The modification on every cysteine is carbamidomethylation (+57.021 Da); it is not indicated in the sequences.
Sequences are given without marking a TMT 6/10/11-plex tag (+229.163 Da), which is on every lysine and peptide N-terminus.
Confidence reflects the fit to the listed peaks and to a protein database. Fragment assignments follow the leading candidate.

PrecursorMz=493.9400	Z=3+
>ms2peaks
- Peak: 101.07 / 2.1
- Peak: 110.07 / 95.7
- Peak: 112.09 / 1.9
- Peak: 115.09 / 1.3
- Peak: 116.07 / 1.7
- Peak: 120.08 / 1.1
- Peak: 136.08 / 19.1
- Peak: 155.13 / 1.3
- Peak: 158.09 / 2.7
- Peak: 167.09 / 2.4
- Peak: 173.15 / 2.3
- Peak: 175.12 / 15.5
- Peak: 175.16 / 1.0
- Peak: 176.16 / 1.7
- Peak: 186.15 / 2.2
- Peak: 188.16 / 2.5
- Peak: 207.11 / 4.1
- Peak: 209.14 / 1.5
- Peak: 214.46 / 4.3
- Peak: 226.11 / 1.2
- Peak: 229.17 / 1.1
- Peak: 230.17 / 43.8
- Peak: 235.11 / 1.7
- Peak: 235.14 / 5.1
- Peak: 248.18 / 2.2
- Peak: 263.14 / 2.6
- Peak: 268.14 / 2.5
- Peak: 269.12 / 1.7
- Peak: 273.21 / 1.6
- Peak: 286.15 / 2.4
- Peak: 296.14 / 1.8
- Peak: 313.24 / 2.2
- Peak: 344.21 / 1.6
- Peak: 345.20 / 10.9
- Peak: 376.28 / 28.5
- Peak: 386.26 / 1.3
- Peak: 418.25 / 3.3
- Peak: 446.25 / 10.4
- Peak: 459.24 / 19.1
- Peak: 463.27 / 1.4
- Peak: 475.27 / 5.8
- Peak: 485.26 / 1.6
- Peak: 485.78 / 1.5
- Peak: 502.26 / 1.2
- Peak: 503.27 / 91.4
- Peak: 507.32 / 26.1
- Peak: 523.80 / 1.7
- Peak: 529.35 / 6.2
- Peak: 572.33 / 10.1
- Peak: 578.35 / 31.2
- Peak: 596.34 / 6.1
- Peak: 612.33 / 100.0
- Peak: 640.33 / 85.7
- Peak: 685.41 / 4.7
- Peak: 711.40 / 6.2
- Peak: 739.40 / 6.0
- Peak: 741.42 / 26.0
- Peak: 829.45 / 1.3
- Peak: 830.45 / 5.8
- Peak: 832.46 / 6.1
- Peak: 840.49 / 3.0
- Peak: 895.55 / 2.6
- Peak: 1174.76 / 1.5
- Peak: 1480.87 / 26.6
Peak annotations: 376.28 [y1 +K] | 507.32 [y2 +M] | 578.35 [y3 +A] | 741.42 [y4 +Y] | 840.49 [y5 +V] | 345.20 [b1 +D] | 446.25 [b2 +T] | 503.27 [b3 +G] | 640.33 [b4 +H] | 739.40 [b5 +V] | 485.26 [b3-H2O] | 418.25 [a2] | 475.27 [a3] | 612.33 [a4] | 711.40 [a5] | 207.11 [internal YA-CO] | 235.11 [internal YA] | 235.14 [internal VY-CO] | 263.14 [internal VY] | 296.14 [internal TGH] | 110.07 [imm(H)] | 136.08 [imm(Y)] | 230.17 [cleaved tag]
Leading candidate: DTGHVYAMK
Confidence in the match: 0.99
Mods: only the fixed ones; Monoisotopic mass: 1478.7957 Da; Matched intensity: 79%; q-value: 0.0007; From protein: Serine/threonine-protein kinase 38 (STK38, Q15208); Species: Homo sapiens; Order taken from the database: none

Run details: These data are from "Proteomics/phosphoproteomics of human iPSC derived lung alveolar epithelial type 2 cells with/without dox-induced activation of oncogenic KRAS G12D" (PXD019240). The origin of the sample is Homo sapiens. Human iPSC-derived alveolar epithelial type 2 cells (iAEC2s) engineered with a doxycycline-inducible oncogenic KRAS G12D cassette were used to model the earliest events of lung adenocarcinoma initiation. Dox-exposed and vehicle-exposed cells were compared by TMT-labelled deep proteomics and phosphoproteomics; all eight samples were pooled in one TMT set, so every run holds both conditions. The proteins underwent trypsin digestion. The instrument was Q Exactive HF-X. Multiply charged fragments may be listed at their singly charged m/z, since the data were charge-deconvoluted.